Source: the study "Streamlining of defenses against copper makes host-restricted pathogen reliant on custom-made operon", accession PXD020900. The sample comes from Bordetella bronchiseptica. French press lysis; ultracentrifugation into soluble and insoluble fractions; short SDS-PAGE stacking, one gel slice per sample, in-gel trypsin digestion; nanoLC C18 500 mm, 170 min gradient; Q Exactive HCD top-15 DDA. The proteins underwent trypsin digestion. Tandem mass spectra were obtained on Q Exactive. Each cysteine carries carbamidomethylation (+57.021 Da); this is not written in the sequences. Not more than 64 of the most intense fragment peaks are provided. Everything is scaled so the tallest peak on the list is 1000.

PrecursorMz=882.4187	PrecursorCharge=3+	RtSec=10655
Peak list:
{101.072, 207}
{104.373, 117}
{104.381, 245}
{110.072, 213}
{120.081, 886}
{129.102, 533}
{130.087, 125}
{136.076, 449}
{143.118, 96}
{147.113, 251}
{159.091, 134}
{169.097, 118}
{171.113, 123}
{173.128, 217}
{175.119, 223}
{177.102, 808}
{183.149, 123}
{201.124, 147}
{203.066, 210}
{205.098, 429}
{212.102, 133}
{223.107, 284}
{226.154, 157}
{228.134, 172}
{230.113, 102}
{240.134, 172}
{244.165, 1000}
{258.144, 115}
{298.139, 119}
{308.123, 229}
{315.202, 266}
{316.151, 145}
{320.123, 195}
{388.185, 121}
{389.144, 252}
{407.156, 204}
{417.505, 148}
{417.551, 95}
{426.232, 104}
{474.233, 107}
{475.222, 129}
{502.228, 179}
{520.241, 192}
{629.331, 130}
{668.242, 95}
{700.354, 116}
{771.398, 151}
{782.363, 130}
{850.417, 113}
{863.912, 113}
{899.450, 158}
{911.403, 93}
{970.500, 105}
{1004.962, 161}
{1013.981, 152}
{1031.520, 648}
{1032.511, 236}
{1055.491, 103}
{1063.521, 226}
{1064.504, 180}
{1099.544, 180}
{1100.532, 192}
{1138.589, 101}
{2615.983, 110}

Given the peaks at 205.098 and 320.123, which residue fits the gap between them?
The peaks are 115.025 apart, matching aspartate (D) with residue mass 115.027.

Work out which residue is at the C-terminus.
Lysine, written K.

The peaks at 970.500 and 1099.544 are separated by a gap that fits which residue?
The gap equals 129.044 and corresponds to glutamate (E), which has a residue mass of 129.043.

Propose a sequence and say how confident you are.
GFDSLVQTATGFNHAEAQAAGQEAPK (confidence 0.90)

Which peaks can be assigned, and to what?
147.113: y1
244.165: y2
315.202: y3
629.331: y6
700.354: y7
771.398: y8
899.450: y9
970.500: y10
1099.544: y11
863.912: y17 2+
1013.981: y20 2+
1063.521: y21 2+
205.098: b2
320.123: b3
407.156: b4
520.241: b5
129.102: y1-H2O
130.087: y1-NH3
226.154: y2-H2O
426.232: y4-H2O
1004.962: y20-H2O 2+
389.144: b4-H2O
502.228: b5-H2O
177.102: a2
169.097: internal AP
173.128: internal SL-CO
201.124: internal SL
203.066: internal DS
212.102: internal QT-H2O
228.134: internal VQ
230.113: internal QT
298.139: internal EAP
316.151: internal DSL
101.072: Imm-Q
110.072: Imm-H
120.081: Imm-F